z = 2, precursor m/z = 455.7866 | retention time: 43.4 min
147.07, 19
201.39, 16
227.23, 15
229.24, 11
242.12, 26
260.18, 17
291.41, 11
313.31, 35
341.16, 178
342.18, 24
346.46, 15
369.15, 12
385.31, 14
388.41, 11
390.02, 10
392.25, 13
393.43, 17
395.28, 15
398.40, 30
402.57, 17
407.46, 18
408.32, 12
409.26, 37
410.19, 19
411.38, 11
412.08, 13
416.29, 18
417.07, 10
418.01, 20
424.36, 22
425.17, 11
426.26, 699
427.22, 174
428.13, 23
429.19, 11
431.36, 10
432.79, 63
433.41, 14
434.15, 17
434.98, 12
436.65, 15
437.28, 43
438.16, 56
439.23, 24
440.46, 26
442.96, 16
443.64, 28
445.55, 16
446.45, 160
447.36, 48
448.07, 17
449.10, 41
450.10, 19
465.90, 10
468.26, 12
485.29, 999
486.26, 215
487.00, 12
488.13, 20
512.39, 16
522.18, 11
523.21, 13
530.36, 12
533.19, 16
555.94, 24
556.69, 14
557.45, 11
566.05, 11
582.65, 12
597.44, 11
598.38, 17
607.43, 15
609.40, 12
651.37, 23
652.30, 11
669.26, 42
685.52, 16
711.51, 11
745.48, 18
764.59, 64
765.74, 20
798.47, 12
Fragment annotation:
* 313.31 = b3+
* 409.26 = b4-NH3+
* 426.26 = b4+
* 427.22 = b4+ isotope
* 446.45 = precursor-H2O++
* 485.29 = y4+
* 486.26 = y4+ isotope
* 651.37 = b6+
* 652.30 = b6+ isotope
* 669.26 = y6+
* 764.59 = b7+
* 765.74 = b7+ isotope
Leading candidate: IKAIPQLQ
Reliability: 99%
PTMs: none | Precursor mass error: -6.7 ppm | Share of listed intensity explained: 63%

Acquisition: The biological source of the sample is Homo sapiens. Proteins were subjected to digestion with trypsin. Run on LTQ Orbitrap Velos, fragmented with CID. Low-resolution MS/MS; allow 0.5 m/z on fragment masses.